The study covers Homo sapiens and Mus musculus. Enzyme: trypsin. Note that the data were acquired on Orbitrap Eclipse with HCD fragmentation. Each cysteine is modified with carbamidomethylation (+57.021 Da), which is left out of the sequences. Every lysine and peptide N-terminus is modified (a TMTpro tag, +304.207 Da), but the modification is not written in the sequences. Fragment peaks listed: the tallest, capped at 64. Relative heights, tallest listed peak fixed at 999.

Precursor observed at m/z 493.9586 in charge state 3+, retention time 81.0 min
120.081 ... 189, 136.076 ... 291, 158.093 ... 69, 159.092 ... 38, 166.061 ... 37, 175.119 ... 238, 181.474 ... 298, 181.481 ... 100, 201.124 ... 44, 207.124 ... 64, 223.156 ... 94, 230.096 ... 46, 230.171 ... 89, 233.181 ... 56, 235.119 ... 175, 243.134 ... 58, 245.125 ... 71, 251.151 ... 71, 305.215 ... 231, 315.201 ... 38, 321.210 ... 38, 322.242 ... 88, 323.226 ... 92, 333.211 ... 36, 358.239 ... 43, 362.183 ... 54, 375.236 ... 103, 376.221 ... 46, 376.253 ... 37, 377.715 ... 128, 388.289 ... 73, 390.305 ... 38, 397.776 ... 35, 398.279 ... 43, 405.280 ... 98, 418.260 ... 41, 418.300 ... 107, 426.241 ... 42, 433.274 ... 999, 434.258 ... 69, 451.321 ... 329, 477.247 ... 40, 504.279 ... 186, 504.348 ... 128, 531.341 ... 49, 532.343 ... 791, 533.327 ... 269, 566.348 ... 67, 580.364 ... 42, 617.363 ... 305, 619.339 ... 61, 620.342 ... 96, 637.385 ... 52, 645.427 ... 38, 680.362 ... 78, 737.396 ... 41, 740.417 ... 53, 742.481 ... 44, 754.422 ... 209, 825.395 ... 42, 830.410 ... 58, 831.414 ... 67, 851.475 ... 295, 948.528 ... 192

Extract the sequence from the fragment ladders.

Precursor neutral mass is 1478.854 Da (m/z 493.9586, charge state 3+).

y series, read from the C-terminus, beginning at water plus a proton (19.018):
y1 175.119: +156.101 = R
y3 375.236: +200.117 = a gap that could be L/I + S, or T + V
y4 504.279: +129.043 = E
y5 617.363: +113.084 = L/I
y6 754.422: +137.059 = H
y7 851.475: +97.053 = P
y8 948.528: +97.053 = P
What is left from the last y ion to MH+: 531.33 = a gap that could be A + R, or L/I + N, or Q + V, after taking off the terminal +304.21

b ions: N-terminus first, starting mass one proton (1.007):
b1 433.274: +432.267 = Q with the terminal +304.21
b2 532.343: +99.069 = V

Putting the steps together: QVPPHLE<gap 200.117>R. This is not a full sequence. L = Leu or Ile.

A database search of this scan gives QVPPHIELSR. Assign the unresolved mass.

200.117: LS, 200.116 by calculation
The whole peptide comes to 1478.853 Da, against 1478.854 measured.

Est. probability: 99%
Assignments: 158.093 y(1)-NH3; 175.119 y(1); 201.124 int(LS); 207.124 int(PH-CO); 223.156 int(HI-CO); 235.119 int(PH); 243.134 int(IE); 245.125 y(2)-NH3; 251.151 int(HI); 305.215 cleaved tag; 375.236 y(3); 377.715 y(6)++; 405.280 a(1); 426.241 y(7)++; 433.274 b(1); 477.247 int(PHIE); 504.279 y(4); 504.348 a(2); 532.343 b(2); 617.363 y(5); 737.396 y(6)-NH3; 754.422 y(6); 851.475 y(7); 948.528 y(8)